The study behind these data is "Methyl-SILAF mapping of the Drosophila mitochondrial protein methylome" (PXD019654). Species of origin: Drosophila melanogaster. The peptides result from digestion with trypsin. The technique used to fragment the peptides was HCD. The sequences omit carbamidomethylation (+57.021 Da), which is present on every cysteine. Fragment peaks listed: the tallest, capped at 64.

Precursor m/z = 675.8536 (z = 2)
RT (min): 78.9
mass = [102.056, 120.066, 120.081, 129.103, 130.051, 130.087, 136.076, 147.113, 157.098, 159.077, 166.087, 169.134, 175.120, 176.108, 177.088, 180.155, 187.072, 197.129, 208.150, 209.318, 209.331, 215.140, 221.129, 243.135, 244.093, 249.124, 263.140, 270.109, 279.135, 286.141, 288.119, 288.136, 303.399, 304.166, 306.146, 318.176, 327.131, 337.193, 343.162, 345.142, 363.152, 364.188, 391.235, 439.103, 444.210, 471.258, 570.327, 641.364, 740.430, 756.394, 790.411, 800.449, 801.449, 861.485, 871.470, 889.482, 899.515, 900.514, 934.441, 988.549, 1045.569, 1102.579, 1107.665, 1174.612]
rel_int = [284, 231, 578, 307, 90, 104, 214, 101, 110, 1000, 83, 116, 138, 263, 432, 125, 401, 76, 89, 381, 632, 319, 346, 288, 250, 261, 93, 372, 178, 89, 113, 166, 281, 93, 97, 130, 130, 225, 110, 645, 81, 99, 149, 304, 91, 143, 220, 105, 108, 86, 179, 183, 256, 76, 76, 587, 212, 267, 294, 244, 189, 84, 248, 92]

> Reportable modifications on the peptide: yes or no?
No.

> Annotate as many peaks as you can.
120.066	y1 +T
177.088	y2 +G
363.152	y4 +GE
1102.579	y11
249.124	b2 +FT
306.146	b3 +G
790.411	b7
889.482	b8 +V
988.549	b9 +V
1045.569	b10 +G
1174.612	b11 +E
102.056	y1-H2O
159.077	y2-H2O
288.119	y3-H2O
345.142	y4-H2O
444.210	y5-H2O
288.136	b3-H2O
871.470	b8-H2O
221.129	a2
861.485	a8
129.103	internal VG-CO
157.098	internal VG
187.072	internal GE
244.093	internal EN
286.141	internal VGE
343.162	internal ENV
471.258	internal KENV
120.081	immonium F

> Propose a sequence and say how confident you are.
1. FTGIKENVVGEGT: very strong, 99%